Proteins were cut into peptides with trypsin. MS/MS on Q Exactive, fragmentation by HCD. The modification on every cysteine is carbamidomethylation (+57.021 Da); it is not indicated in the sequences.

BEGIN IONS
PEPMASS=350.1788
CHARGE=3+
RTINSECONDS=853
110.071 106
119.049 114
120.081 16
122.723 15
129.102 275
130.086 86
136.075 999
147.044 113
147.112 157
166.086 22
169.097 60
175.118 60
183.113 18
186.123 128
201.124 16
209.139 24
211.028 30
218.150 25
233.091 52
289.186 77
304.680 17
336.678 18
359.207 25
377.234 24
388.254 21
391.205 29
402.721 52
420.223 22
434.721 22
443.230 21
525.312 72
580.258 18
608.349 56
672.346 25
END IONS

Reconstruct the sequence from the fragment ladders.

Given a precursor m/z of 350.1788 and a charge of 3+, the neutral mass equals 1047.515 Da.

y series, reading in from the C-terminus, initial value water plus a proton (19.018):
y1 147.112: +128.094 = K
y2 218.150: +71.038 = A
y3 289.186: +71.036 = A
y4 388.254: +99.068 = V
y5 525.312: +137.058 = H
y6 672.346: +147.034 = M(+15.99)
Remainder from the last y ion to MH+: 376.18 = a gap of unknown composition

Combined: <376.18>M[Oxidation]HVAAK. These steps give only the mass of each gap.

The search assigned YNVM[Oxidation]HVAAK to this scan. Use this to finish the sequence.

376.18 = YNV (calculated 376.175)
Whole peptide: calculated 1047.517 Da, measured 1047.515.

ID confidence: secure, 99%
Annotation:
immonium H 110.071
y1-H2O 129.102
y1-NH3 130.086
immonium Y 136.075
y1 147.112
y2-NH3 201.124
y2 218.150
y3 289.186
y6-CH4SO++ 304.680
y6++ 336.678
y4 388.254
y8-NH3++ 434.721
y8++ 443.230
y5 525.312
y6-CH4SO 608.349
y6 672.346